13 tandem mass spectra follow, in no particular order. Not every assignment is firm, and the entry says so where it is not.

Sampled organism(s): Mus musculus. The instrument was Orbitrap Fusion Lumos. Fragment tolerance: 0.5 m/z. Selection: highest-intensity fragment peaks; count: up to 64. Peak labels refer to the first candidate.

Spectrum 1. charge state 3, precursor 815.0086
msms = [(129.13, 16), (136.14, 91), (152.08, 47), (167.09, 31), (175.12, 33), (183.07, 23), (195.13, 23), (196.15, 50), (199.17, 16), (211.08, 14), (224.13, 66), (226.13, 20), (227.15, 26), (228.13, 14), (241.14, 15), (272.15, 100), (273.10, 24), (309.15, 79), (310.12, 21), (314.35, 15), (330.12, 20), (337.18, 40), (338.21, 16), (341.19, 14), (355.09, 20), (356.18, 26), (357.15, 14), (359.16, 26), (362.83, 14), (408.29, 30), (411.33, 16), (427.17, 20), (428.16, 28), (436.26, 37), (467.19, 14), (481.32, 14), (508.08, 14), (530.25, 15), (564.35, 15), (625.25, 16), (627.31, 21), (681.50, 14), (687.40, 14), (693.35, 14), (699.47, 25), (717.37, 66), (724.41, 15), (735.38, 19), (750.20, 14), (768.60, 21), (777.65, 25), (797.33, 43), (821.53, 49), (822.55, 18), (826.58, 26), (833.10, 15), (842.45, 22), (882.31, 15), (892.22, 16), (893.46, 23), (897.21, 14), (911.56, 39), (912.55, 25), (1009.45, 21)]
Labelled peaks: no assignments
Assignment: unidentified
Measured neutral mass: 2442.004 Da

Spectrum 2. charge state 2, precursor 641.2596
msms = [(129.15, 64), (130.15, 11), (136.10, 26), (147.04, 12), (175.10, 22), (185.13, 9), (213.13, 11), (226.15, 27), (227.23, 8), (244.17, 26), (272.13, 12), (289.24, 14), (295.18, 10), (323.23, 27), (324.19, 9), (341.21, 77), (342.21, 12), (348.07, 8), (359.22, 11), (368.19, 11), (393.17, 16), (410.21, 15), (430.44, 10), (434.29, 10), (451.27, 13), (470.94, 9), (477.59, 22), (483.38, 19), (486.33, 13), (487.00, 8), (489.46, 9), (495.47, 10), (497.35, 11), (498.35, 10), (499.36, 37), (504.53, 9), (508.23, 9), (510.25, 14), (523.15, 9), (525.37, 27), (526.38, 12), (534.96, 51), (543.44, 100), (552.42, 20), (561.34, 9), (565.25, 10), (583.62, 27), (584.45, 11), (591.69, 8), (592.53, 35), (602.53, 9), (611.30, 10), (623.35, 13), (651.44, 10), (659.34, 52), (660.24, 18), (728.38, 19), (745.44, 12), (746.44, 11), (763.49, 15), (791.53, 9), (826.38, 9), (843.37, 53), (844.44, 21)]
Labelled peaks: {"175.10": "y1", "289.24": "y2", "659.34": "y6", "826.38": "y7", "213.13": "b2", "341.21": "b3", "623.35": "b5", "272.13": "y2-NH3", "728.38": "y7-H3PO4", "843.37": "y8-H3PO4", "534.96": "y10-H3PO4++", "323.23": "b3-H2O", "525.37": "b5-H3PO4", "185.13": "a2", "592.53": "precursor-H3PO4++", "526.38": "b5-H3PO4 13C", "660.24": "y6 13C", "844.44": "y8-H3PO4 13C"}
Assignment: DPKDS(+79.97)PGSENR (confidence 95%)
Measured neutral mass: 1280.505 Da | Stretches of unproven order: D1-P2, P6-E9

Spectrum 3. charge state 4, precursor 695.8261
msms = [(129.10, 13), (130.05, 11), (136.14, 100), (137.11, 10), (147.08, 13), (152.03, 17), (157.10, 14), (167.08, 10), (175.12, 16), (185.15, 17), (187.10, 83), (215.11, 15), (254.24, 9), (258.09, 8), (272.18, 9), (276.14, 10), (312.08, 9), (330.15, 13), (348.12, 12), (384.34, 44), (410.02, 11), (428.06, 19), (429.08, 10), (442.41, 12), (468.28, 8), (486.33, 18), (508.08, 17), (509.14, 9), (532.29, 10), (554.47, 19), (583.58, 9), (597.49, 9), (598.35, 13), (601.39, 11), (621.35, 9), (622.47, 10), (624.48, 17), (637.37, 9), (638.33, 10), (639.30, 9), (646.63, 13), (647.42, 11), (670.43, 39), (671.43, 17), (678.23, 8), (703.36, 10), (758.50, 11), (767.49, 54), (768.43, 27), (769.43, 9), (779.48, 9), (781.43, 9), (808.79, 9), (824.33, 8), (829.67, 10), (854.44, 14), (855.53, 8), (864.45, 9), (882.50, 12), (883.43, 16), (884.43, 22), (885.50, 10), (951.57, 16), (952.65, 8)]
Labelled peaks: no assignments
Assignment: unassigned
Measured neutral mass: 2779.275 Da

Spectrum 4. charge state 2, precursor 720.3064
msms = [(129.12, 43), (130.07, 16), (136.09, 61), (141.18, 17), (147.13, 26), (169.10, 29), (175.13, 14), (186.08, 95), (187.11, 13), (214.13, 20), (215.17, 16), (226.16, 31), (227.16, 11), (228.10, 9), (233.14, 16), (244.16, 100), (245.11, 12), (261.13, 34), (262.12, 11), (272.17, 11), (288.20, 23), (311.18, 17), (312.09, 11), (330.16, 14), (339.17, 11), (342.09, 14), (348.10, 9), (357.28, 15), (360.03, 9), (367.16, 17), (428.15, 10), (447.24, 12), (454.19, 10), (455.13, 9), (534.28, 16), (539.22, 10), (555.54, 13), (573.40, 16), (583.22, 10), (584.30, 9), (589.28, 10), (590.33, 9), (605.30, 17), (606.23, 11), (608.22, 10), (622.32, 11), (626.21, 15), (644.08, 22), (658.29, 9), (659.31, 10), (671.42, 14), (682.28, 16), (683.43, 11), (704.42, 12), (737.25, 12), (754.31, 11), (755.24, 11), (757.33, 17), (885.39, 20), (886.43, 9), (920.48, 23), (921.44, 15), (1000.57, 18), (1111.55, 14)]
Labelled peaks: {"147.13": "y1", "244.16": "y2", "357.28": "y3", "573.40": "y5", "428.15": "y7++", "214.13": "b2", "342.09": "b3", "129.12": "y1-H2O", "226.16": "y2-H2O", "339.17": "y3-H2O", "757.33": "y7-H3PO4", "885.39": "y9-H3PO4", "1000.57": "y10-H3PO4", "186.08": "a2", "886.43": "y9-H3PO4 13C"}
Assignment: NVQDGAS(+79.97)DSEIPK (confidence 85%) or NVQDGASDS(+79.97)EIPK (confidence 15%)
The peaks do not settle the modification site.
Measured neutral mass: 1438.598 Da | Stretches of unproven order: N1-V2, D4-A6, S7-D8, S9-E10

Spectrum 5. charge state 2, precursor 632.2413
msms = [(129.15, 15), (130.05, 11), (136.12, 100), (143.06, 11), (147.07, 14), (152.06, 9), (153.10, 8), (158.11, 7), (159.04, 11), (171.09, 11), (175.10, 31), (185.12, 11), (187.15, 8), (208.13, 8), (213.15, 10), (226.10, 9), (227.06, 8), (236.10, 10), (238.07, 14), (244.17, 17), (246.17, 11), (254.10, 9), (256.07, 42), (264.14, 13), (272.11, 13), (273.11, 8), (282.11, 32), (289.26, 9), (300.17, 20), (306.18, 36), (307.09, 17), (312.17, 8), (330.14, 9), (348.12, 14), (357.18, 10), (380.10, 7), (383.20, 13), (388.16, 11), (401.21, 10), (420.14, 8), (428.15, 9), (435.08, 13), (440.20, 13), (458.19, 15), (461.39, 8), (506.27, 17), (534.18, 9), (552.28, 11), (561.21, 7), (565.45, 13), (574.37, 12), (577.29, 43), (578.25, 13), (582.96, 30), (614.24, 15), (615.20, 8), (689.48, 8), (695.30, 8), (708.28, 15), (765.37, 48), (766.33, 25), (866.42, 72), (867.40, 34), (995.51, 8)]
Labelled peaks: {"175.10": "y1", "306.18": "y2", "435.08": "y3", "506.27": "y4", "577.29": "y5", "708.28": "y6", "765.37": "y7", "383.20": "y7++", "866.42": "y8", "995.51": "y9", "158.11": "y1-NH3", "171.09": "b2-H3PO4", "300.17": "b3-H3PO4", "380.10": "b3-H2O", "401.21": "b4-H3PO4", "458.19": "b5-H3PO4", "582.96": "precursor-H3PO4++", "578.25": "y5 13C", "766.33": "y7 13C", "867.40": "y8 13C"}
Assignment: S(+79.97)TETGMAAEMR (confidence 60%) or ST(+79.97)ETGMAAEMR (confidence 40%)
The peaks do not settle the modification site.
Measured neutral mass: 1262.468 Da

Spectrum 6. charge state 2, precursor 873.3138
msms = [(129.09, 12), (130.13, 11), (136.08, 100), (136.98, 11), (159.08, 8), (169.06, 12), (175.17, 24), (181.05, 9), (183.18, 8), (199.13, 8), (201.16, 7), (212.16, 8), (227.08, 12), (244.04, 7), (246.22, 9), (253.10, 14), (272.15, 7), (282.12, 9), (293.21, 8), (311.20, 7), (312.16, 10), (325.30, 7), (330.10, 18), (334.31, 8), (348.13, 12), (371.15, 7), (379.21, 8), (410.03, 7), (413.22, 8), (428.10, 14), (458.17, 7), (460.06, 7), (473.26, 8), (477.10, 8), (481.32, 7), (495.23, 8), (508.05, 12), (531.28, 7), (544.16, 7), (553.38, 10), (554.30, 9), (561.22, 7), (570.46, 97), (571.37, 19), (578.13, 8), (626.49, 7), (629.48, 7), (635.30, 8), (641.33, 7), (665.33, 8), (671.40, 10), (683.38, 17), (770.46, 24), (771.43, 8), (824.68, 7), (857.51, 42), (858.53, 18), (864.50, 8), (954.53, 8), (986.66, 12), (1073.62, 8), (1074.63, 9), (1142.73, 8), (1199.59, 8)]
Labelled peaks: {"175.17": "y1", "246.22": "y2", "473.26": "y4", "570.46": "y5", "683.38": "y6", "770.46": "y7", "857.51": "y8", "986.66": "y9", "1073.62": "y10", "282.12": "b2", "553.38": "y5-NH3", "1142.73": "y11-H3PO4", "1199.59": "y12-H3PO4", "864.50": "precursor-H2O++", "571.37": "y5 13C", "771.43": "y7 13C", "858.53": "y8 13C"}
Assignment: NS(+79.97)S(+79.97)GS(+79.97)SESSLPNLAR (confidence 60%) or NS(+79.97)S(+79.97)GSS(+79.97)ESSLPNLAR (confidence 30%) or NS(+79.97)SGS(+79.97)S(+79.97)ESSLPNLAR (confidence 5%)
The peaks do not settle the modification site.
Measured neutral mass: 1744.613 Da

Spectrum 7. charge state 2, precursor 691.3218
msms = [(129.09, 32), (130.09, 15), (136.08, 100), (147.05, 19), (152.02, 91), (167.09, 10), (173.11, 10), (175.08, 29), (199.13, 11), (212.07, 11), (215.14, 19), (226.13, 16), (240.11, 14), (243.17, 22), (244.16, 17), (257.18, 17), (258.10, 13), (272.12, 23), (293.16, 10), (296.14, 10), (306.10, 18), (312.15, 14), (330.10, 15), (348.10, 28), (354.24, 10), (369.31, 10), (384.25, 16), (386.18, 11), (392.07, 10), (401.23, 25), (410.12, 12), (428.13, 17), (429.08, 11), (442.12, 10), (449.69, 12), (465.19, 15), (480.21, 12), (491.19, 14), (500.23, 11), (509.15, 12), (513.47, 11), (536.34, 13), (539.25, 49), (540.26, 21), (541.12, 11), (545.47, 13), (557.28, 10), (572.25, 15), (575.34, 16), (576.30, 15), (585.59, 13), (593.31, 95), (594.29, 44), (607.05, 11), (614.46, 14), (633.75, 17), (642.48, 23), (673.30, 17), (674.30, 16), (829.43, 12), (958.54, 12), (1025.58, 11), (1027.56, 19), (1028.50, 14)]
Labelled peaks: {"175.08": "y1", "401.23": "y3", "500.23": "y4", "829.43": "y7", "958.54": "y8", "257.18": "b2", "384.25": "y3-NH3", "1027.56": "y9-H3PO4", "240.11": "b2-NH3", "642.48": "precursor-H3PO4++", "1028.50": "y9-H3PO4 13C"}
Assignment: KQS(+79.97)ESEIVPER (confidence 98%)
Measured neutral mass: 1380.629 Da | Stretches of unproven order: K1-Q2, S5-I7, P9-E10

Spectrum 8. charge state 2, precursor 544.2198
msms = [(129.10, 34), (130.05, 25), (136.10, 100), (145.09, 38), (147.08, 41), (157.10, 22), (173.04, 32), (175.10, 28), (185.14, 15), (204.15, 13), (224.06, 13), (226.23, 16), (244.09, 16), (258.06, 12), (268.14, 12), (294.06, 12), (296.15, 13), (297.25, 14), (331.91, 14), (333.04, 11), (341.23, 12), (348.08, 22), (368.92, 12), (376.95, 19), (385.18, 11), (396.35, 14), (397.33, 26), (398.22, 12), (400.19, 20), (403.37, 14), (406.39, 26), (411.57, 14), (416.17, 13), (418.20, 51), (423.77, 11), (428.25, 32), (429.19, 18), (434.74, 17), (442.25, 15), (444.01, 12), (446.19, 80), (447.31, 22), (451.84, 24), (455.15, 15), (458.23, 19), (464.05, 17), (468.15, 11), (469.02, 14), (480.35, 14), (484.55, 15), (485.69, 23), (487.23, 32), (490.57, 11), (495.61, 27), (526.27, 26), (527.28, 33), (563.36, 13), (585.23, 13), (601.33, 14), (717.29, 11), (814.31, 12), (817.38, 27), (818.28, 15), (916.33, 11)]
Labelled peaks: {"147.08": "y1", "418.20": "y4", "585.23": "y5", "814.31": "y7", "458.23": "y8++", "173.04": "b2", "129.10": "y1-H2O", "400.19": "y4-H2O", "487.23": "y5-H3PO4", "601.33": "y6-H3PO4", "817.38": "y8-H3PO4", "145.09": "a2", "818.28": "y8-H3PO4 13C"}
Assignment: ATTDNS(+79.97)PSSK (confidence 95%)
Measured neutral mass: 1086.425 Da | Stretches of unproven order: A1-T2, D4-N5, P7-S9

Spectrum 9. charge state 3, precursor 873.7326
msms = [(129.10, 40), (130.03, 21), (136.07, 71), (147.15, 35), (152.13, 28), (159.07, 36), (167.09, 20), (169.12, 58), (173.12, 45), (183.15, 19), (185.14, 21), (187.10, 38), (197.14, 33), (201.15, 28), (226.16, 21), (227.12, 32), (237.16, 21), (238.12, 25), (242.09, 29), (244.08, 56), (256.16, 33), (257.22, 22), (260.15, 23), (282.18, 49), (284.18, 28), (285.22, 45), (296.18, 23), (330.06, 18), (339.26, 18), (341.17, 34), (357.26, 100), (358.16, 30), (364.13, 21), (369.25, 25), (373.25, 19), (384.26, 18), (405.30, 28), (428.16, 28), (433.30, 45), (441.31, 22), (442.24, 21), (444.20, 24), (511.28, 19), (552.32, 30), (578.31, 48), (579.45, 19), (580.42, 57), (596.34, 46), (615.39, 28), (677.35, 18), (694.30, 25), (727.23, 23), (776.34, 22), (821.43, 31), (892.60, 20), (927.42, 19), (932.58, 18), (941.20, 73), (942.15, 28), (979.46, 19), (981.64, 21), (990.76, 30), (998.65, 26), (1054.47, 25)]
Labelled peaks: {"147.15": "y1", "260.15": "y2", "357.26": "y3", "615.39": "y5", "990.76": "y17++", "187.10": "b2", "428.16": "b4", "727.23": "b7", "129.10": "y1-H2O", "339.26": "y3-H2O", "927.42": "y8-H3PO4", "981.64": "y17-H2O++", "169.12": "b2-H2O", "282.18": "b3-H2O", "159.07": "a2", "358.16": "y3 13C"}
Assignment: VSLQDPSALATSKES(+79.97)S(+79.97)KDEEPLK (confidence 35%) or VSLQDPSALATS(+79.97)KESS(+79.97)KDEEPLK (confidence 30%) or VSLQDPSALAT(+79.97)SKESS(+79.97)KDEEPLK (confidence 15%) or VSLQDPSALATS(+79.97)KES(+79.97)SKDEEPLK (confidence 10%)
The peaks do not settle the modification site.
Measured neutral mass: 2618.176 Da

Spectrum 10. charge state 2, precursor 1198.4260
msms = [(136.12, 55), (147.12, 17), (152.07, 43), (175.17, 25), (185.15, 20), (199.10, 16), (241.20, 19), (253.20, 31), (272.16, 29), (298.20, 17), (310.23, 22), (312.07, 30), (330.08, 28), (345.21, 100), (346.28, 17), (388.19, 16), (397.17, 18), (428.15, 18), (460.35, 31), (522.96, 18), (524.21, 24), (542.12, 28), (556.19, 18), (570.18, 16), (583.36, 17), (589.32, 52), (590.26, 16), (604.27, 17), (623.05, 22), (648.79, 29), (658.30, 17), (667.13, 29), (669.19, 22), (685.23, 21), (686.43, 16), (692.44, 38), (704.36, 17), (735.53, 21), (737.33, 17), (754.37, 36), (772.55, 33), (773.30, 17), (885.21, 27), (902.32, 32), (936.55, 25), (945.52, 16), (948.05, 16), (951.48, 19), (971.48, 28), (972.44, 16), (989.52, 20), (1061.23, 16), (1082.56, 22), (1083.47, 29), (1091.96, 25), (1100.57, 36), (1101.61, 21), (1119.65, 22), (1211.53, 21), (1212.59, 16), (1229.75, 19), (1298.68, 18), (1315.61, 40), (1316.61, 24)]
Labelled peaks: {"175.17": "y1", "345.21": "y3", "460.35": "y4", "589.32": "y5", "704.36": "y6", "648.79": "y10++", "570.18": "b5", "685.23": "b6", "772.55": "b7", "885.21": "b8", "1100.57": "b10", "902.32": "y8-H3PO4", "667.13": "b6-H2O", "754.37": "b7-H2O", "1082.56": "b10-H2O", "1083.47": "b10-NH3", "1211.53": "b11-H2O", "1298.68": "b12-H3PO4", "590.26": "y5 13C", "1101.61": "b10 13C", "1212.59": "b11-H2O 13C"}
Assignment: EDSTHDSLSQES(+79.97)ES(+79.97)DEDGIR (confidence 85%) or EDSTHDSLS(+79.97)QESES(+79.97)DEDGIR (confidence 10%)
The peaks do not settle the modification site.
Measured neutral mass: 2394.837 Da | Stretches of unproven order: E1-H5, S9-Q10, E11-S14, G18-I19

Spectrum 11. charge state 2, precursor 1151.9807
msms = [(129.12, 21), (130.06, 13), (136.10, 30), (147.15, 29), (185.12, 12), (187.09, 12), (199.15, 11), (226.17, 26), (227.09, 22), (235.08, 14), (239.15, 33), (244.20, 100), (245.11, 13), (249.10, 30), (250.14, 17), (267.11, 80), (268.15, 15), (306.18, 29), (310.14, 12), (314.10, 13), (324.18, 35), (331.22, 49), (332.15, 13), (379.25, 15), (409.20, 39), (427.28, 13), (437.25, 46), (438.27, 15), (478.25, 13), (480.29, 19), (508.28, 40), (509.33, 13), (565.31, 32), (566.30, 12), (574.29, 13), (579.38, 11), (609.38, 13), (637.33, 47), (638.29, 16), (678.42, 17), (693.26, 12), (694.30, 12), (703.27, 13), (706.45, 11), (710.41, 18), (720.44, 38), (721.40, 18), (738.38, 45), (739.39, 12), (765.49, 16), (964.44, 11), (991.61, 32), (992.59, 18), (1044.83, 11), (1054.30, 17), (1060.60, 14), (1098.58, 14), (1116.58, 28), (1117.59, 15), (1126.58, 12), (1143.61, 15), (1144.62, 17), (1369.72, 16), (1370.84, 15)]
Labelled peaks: {"147.15": "y1", "244.20": "y2", "331.22": "y3", "478.25": "y4", "565.31": "y5", "678.42": "y6", "765.49": "y7", "991.61": "y9", "267.11": "b2", "324.18": "b3", "437.25": "b4", "508.28": "b5", "637.33": "b6", "738.38": "b7", "964.44": "b9", "129.12": "y1-H2O", "226.17": "y2-H2O", "1060.60": "y10-H3PO4", "249.10": "b2-H2O", "306.18": "b3-H2O", "720.44": "b7-H2O", "239.15": "a2", "409.20": "a4", "480.29": "a5", "609.38": "a6", "710.41": "a7", "438.27": "b4 13C", "509.33": "b5 13C", "566.30": "y5 13C", "638.29": "b6 13C", "721.40": "b7-H2O 13C", "739.39": "b7 13C", "992.59": "y9 13C"}
Assignment: HEGLAETPET(+79.97)S(+79.97)PESLSFSPK (confidence 75%) or HEGLAET(+79.97)PETS(+79.97)PESLSFSPK (confidence 10%) or HEGLAETPET(+79.97)SPES(+79.97)LSFSPK (confidence 5%)
The peaks do not settle the modification site.
Measured neutral mass: 2301.947 Da

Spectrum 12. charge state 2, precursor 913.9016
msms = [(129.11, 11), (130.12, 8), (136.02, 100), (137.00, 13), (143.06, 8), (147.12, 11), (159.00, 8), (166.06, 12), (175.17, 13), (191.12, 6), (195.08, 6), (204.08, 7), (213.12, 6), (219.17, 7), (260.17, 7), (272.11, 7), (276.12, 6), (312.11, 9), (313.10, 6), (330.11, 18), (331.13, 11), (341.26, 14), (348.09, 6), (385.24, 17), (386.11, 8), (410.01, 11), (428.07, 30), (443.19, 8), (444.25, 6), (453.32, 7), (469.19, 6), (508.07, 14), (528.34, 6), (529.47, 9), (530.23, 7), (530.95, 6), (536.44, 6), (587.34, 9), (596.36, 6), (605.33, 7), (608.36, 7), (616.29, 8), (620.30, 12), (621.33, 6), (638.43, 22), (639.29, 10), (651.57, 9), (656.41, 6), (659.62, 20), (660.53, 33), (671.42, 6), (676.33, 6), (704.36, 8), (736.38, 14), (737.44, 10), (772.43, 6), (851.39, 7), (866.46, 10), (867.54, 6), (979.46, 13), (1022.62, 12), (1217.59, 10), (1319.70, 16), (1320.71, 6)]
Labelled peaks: {"175.17": "y1", "385.24": "y3", "736.38": "y6", "596.36": "y11++", "219.17": "b2", "276.12": "b3", "638.43": "y6-H3PO4", "866.46": "y8-H3PO4", "1022.62": "y10-H3PO4", "587.34": "y11-H2O++", "191.12": "a2", "608.36": "a7", "867.54": "y8-H3PO4 13C"}
Assignment: SMGTGDSAGVEVPS(+79.97)SPLR (confidence 75%) or SMGTGDSAGVEVPSS(+79.97)PLR (confidence 25%)
The peaks do not settle the modification site.
Measured neutral mass: 1825.789 Da

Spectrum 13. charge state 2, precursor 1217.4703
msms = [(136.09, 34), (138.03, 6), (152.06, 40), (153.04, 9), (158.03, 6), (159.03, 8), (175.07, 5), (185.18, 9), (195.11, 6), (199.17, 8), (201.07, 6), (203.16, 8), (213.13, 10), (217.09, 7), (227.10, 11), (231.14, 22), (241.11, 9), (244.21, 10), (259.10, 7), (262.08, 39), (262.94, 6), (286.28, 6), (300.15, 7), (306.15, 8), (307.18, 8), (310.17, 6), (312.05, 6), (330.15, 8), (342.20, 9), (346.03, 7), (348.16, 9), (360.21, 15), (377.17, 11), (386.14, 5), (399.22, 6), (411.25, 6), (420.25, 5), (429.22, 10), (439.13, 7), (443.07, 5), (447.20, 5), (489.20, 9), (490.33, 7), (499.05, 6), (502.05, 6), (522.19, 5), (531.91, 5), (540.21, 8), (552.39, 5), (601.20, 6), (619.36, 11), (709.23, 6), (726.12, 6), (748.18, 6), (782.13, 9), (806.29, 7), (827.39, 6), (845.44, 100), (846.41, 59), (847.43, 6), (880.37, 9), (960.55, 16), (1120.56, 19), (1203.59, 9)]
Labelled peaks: {"175.07": "y1", "262.08": "y2", "377.17": "y3", "490.33": "y4", "619.36": "y5", "845.44": "y7", "960.55": "y8", "1203.59": "y11", "231.14": "b2", "360.21": "b3", "489.20": "b4", "806.29": "b7", "158.03": "y1-NH3", "244.21": "y2-H2O", "827.39": "y7-H2O", "213.13": "b2-H2O", "342.20": "b3-H2O", "203.16": "a2", "846.41": "y7 13C"}
Assignment: TEEESETES(+79.97)EGSVDPEELDSR (confidence 75%) or TEEESETESEGS(+79.97)VDPEELDSR (confidence 15%) or TEEESET(+79.97)ESEGSVDPEELDSR (confidence 5%)
The peaks do not settle the modification site.
Measured neutral mass: 2432.926 Da